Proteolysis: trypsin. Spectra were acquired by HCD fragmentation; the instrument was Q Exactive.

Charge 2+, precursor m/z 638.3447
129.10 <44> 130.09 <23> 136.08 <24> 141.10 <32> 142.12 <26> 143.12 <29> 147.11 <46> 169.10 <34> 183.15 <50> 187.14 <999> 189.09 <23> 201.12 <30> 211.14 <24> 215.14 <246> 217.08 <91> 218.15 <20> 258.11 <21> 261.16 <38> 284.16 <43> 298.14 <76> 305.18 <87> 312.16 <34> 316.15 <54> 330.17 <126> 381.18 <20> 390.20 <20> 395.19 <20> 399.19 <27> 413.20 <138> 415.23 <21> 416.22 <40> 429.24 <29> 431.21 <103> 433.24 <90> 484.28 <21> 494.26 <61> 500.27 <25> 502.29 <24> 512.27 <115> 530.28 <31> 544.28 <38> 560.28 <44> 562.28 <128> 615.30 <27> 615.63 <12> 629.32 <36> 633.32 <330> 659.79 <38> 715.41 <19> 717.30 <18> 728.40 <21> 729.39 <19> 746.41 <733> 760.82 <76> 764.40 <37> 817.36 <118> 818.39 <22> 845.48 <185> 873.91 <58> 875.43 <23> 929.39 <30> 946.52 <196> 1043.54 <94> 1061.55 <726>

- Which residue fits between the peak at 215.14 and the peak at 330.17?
  The gap amounts to 115.03; the matching residue is aspartate (D) at residue mass 115.03.

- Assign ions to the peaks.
  - 147.11: y1
- 218.15: y2
- 305.18: y3
- 433.24: y4
- 562.28: y5
- 633.32: y6
- 746.41: y7
- 845.48: y8
- 946.52: y9
- 1061.55: y10
- 215.14: b2
- 330.17: b3
- 431.21: b4
- 530.28: b5
- 129.10: y1-H2O
- 130.09: y1-NH3
- 201.12: y2-NH3
- 415.23: y4-H2O
- 416.22: y4-NH3
- 544.28: y5-H2O
- 728.40: y7-H2O
- 729.39: y7-NH3
- 1043.54: y10-H2O
- 312.16: b3-H2O
- 413.20: b4-H2O
- 512.27: b5-H2O
- 187.14: a2
- 502.29: a5
- 189.09: int(DT-CO)
- 217.08: int(DT)
- 258.11: int(EQ)
- 298.14: int(DTV-H2O)
- 316.15: int(DTV)
- 429.24: int(IDTV)

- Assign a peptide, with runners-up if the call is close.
  TIDTVIAEQSAK
ID confidence: 99%